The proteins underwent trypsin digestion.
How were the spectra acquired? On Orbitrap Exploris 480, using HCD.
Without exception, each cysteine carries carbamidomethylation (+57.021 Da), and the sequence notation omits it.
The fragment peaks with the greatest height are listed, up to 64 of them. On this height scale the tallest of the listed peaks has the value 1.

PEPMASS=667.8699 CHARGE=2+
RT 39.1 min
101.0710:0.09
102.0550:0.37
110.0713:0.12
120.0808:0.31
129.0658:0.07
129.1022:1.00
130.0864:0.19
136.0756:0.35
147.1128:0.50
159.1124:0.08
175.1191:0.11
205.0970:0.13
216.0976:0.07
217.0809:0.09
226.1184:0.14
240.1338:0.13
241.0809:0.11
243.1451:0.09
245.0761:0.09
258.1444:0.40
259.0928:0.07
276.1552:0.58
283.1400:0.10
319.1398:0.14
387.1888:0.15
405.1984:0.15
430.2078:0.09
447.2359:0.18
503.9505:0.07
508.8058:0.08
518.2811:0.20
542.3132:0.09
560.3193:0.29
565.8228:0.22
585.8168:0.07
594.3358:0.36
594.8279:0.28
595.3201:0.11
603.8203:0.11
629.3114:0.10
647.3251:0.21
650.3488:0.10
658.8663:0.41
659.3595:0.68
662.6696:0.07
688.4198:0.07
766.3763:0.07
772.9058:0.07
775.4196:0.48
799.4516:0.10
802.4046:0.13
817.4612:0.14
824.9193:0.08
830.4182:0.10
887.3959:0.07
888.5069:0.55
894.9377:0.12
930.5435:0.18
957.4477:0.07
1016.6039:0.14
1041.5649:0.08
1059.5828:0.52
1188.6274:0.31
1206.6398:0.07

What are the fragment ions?
147.1128 (y1 +K), 276.1552 (y2 +E), 405.1984 (y3 +E), 518.2811 (y4 +I), 647.3251 (y5 +E), 775.4196 (y6 +K), 888.5069 (y7 +L), 1016.6039 (y8 +K), 508.8058 (y8(2+)), 565.8228 (y9(2+) +N), 594.3358 (y10(2+) +G), 205.0970 (b2 +FG), 319.1398 (b3 +N), 447.2359 (b4 +K), 560.3193 (b5 +L), 688.4198 (b6 +K), 817.4612 (b7 +E), 930.5435 (b8 +I), 1059.5828 (b9 +E), 1188.6274 (b10 +E), 129.1022 (y1-H2O), 130.0864 (y1-NH3), 258.1444 (y2-H2O), 387.1888 (y3-H2O), 629.3114 (y5-H2O), 430.2078 (b4-NH3), 542.3132 (b5-H2O), 799.4516 (b7-H2O), 1041.5649 (b9-H2O), 585.8168 (b10-H2O(2+)), 658.8663 (precursor-H2O(2+)), 659.3595 (precursor-NH3(2+)), 241.0809 (int EE-H2O), 243.1451 (int NK), 259.0928 (int EE), 102.0550 (imm(E)), 120.0808 (imm(F))

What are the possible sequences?
#1 FGNKLKEIEEK: 0.99

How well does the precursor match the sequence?
+0.8 ppm, based on a calculated m/z of 667.8694.

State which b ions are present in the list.
b2, b3, b4, b5, b6, b7, b8, b9 and b10.